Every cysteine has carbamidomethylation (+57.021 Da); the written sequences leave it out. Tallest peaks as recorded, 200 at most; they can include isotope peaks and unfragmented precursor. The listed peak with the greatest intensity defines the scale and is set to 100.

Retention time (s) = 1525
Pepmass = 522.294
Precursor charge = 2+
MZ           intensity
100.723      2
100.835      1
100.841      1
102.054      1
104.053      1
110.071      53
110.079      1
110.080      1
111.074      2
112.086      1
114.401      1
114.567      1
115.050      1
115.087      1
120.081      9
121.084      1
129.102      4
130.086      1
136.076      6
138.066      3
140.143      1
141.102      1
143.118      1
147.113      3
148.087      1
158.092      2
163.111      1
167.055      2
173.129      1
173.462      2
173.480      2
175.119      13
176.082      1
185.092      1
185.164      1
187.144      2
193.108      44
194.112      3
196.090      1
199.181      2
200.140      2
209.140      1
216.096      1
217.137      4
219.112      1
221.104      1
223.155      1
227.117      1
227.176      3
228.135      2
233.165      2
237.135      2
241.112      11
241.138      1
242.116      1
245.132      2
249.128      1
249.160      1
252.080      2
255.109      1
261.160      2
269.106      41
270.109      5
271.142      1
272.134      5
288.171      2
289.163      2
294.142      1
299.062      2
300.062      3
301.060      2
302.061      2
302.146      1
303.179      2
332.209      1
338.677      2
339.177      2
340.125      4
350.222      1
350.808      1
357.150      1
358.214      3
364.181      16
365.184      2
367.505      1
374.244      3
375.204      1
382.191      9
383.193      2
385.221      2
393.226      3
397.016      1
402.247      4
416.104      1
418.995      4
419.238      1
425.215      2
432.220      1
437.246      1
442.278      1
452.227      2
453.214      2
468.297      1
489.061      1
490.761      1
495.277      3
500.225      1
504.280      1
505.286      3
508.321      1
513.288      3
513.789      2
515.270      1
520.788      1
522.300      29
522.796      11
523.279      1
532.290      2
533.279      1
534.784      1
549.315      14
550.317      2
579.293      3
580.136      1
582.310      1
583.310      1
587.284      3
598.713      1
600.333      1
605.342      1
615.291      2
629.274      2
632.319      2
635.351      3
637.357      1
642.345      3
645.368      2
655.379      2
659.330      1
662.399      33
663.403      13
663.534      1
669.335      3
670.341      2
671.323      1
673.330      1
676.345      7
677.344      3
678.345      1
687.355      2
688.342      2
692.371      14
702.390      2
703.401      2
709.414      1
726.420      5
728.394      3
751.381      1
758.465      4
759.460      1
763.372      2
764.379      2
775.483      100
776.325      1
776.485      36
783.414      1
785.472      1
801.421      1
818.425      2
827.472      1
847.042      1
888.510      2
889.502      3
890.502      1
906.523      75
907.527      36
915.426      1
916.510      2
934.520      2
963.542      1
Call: HMILFLNR
Confidence in the match: 0.99
Lower-ranked matches: none found
Matched intensity: 64%
Cleavages seen: 7 of 7
Protein match: Protein-glutamine gamma-glutamyltransferase K (Tgm1, Q9JLF6)
Location: 147-154
Organism: Mus musculus
Observed mass: 1042.573 Da
Stretches of unproven order: none
Fragment assignments: 775.483 = y6, 906.523 = y7, 110.071 = imm. H, 269.106 = b2, 907.527 = y7 13C, 776.485 = y6 13C, 662.399 = y5, 364.181 = b3-H2O, 549.315 = y4, 175.119 = y1, 663.403 = y5 13C, 241.112 = a2, 382.191 = b3, 120.081 = imm. F, 272.134 = y2-NH3, 270.109 = b2 13C, 217.137 = int(MI-CO), 402.247 = y3, 758.465 = y6-NH3, 513.288 = p-H2O^2+, 642.345 = b5, 889.502 = y7-NH3, 374.244 = int(ILF), 495.277 = b4, 358.214 = int(MIL), 227.176 = int(IL), 505.286 = int(MILF), 365.184 = b3-H2O 13C, 532.290 = y4-NH3, 550.317 = y4 13C, 385.221 = y3-NH3, 645.368 = y5-NH3, 513.789 = p-H2O^2+ 13C, 111.074 = imm. H 13C, 200.140 = int(LN-CO), 199.181 = int(IL-CO), 261.160 = int(LF), 158.092 = y1-NH3, 383.193 = b3 13C, 228.135 = int(LN), 245.132 = int(MI), 289.163 = y2, 233.165 = int(LF-CO), 890.502 = y7-NH3 13C, 112.086 = imm. R-NH3, 375.204 = int(FLN), 242.116 = a2 13C, 121.084 = imm. F 13C, 104.053 = imm. M

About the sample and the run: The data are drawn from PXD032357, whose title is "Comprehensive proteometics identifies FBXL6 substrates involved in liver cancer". Sample organism: Mus musculus. Sample details: material: liver tissue; health: normal tissue. Digestion protease: trypsin. The peptide ions were fragmented by HCD; the mass spectrometer was Orbitrap Fusion.